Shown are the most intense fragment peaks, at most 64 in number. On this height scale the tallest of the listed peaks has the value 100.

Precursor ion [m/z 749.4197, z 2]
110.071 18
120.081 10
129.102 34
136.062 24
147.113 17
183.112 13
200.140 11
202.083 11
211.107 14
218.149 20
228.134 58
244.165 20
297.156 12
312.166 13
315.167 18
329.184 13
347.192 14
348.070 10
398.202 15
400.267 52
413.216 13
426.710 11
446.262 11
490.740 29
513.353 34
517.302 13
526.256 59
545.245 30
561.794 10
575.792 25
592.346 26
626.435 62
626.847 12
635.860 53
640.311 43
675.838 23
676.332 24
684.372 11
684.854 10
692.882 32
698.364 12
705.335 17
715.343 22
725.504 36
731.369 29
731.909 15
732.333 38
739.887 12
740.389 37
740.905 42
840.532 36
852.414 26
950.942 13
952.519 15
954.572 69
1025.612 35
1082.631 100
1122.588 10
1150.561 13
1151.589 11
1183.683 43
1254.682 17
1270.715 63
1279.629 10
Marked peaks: y1 +K (147.11), y2 +P (244.17), y3 +R (400.27), y4 +I (513.35), y5 +I (626.44), y6 +V (725.50), y7 +D (840.53), y8 +N (954.57), y9 +A (1025.61), y10 +G (1082.63), y11 +T (1183.68), y11²⁺ (592.35), y12 +S (1270.72), y12²⁺ (635.86), y13²⁺ +N (692.88), b2 +LN (228.13), b3 +S (315.17), b12 (1254.68), y1-H2O (129.10), y13-NH3²⁺ (684.37), b2-NH3 (211.11), b3-H2O (297.16), b4-H2O (398.20), b7-H2O (640.31), a2 (200.14), p-NH3²⁺ (740.91), NS internal (202.08)
Possible sequences:
1. LNSTGANDVIIRPK, probability 90%
Mods: none
Chemical formula: C64H112N20O21
Intensity explained: 59%
Bonds covered: 13 of 13
From protein: Multifunctional fusion protein (secD, B2UL50)
Species: Akkermansia muciniphila
Likely interfering peptide: RWSDGLHQAVEAK (2+), giving y2 (218.15), y3 (347.19), y4 (446.26), y5 (517.30), b4 (545.25), b7 (852.41), y9 (952.52)

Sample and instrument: The specimen is from Akkermansia muciniphila ATCC BAA-835. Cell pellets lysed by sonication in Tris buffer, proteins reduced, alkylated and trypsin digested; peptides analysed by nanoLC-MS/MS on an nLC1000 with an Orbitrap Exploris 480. The sample: strain: MucT (ATCC BAA-835); material: cells; medium: basal medium; treatment: vehicle control; time: 21 h. Digestion was done with trypsin. How were the spectra acquired? On Orbitrap Exploris 480, using HCD.